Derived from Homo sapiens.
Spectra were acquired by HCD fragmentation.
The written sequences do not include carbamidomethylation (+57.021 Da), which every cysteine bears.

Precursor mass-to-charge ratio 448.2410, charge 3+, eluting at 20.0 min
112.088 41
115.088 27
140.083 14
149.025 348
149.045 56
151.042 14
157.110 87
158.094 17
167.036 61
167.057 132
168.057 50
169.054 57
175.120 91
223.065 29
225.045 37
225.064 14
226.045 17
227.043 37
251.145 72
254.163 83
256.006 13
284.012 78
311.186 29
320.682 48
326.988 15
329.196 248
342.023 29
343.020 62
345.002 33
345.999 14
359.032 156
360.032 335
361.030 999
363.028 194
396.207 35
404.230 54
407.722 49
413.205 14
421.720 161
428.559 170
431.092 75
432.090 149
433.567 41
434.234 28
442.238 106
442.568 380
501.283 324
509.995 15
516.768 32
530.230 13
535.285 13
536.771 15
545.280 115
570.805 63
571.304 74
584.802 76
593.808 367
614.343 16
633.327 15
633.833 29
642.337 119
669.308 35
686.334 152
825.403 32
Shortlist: {"RPGPYDRPGTAR": 0.99}
Molecular formula: C57H91N21O17
Calculated mass: 1341.6902 Da
Matched intensity: 43%
From protein: Heterogeneous nuclear ribonucleoprotein F (HNRNPF, P52597)
Protein positions: 206-217
Protein's organism: Homo sapiens
Observed mass: 1341.701 Da
Fragment matches: 442.568 is precursor-NH3(3+), 593.808 is y11(2+), 501.283 is y5, 329.196 is y6(2+), 421.720 is b7(2+), 686.334 is b6, 545.280 is y10(2+), 442.238 is precursor-H2O(3+), 175.120 is y1, 157.110 is y1-H2O, 254.163 is b2, 584.802 is b11(2+), 571.304 is b5, 251.145 is y5(2+), 404.230 is y4, 320.682 is y6-NH3(2+), 112.088 is imm. R-NH3, 396.207 is y11(3+), 669.308 is b6-NH3, 825.403 is b7-NH3, 516.768 is y9(2+), 311.186 is b3, 158.094 is y1-NH3, 536.771 is y10-NH3(2+), 413.205 is b7-NH3(2+), 530.230 is internal PGPYD